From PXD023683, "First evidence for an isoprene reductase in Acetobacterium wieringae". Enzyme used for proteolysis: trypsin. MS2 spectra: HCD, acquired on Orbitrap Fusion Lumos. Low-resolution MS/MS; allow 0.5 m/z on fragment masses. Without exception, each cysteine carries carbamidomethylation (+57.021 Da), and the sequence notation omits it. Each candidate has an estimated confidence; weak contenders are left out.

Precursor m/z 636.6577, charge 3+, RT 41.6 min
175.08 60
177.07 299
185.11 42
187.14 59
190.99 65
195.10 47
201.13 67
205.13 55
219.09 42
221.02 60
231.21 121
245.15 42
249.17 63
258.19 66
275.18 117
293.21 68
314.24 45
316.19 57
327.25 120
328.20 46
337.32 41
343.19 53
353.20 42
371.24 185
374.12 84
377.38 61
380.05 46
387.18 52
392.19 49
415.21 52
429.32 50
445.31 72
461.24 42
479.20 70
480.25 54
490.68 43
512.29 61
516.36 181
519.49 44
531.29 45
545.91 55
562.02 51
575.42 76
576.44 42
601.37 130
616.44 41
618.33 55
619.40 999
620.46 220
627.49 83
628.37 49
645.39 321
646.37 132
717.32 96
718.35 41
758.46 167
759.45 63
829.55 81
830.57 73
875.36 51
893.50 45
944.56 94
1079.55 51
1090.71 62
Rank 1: YSLDLTAEADAIEAAVQK [99%]
Modified residues: none
Monoisotopic mass: 1906.9524 Da
Precursor error: -0.6 ppm
Cleavages seen: 10 of 17
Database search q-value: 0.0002
Order not fixed by the main ion series: Y1-D4, L5-E8, Q17-K18
Peak annotations:
175.08 60 unassigned
177.07 299 unassigned
185.11 42 unassigned
187.14 59 unassigned
190.99 65 unassigned
195.10 47 unassigned
201.13 67 unassigned
205.13 55 unassigned
219.09 42 unassigned
221.02 60 unassigned
231.21 121 unassigned
245.15 42 unassigned
249.17 63 unassigned
258.19 66 y2-NH3
275.18 117 y2
293.21 68 unassigned
314.24 45 unassigned
316.19 57 unassigned
327.25 120 unassigned
328.20 46 unassigned
337.32 41 unassigned
343.19 53 unassigned
353.20 42 unassigned
371.24 185 unassigned
374.12 84 y3
377.38 61 unassigned
380.05 46 unassigned
387.18 52 unassigned
392.19 49 unassigned
415.21 52 unassigned
429.32 50 unassigned
445.31 72 y4
461.24 42 b4-H2O
479.20 70 b4
480.25 54 unassigned
490.68 43 unassigned
512.29 61 unassigned
516.36 181 y5
519.49 44 unassigned
531.29 45 unassigned
545.91 55 unassigned
562.02 51 unassigned
575.42 76 unassigned
576.44 42 unassigned
601.37 130 unassigned
616.44 41 unassigned
618.33 55 unassigned
619.40 999 unassigned
620.46 220 unassigned
627.49 83 unassigned
628.37 49 unassigned
645.39 321 y6
646.37 132 y6 isotope
717.32 96 unassigned
718.35 41 unassigned
758.46 167 y7
759.45 63 y7 isotope
829.55 81 y8
830.57 73 unassigned
875.36 51 unassigned
893.50 45 b8
944.56 94 y9
1079.55 51 b10
1090.71 62 unassigned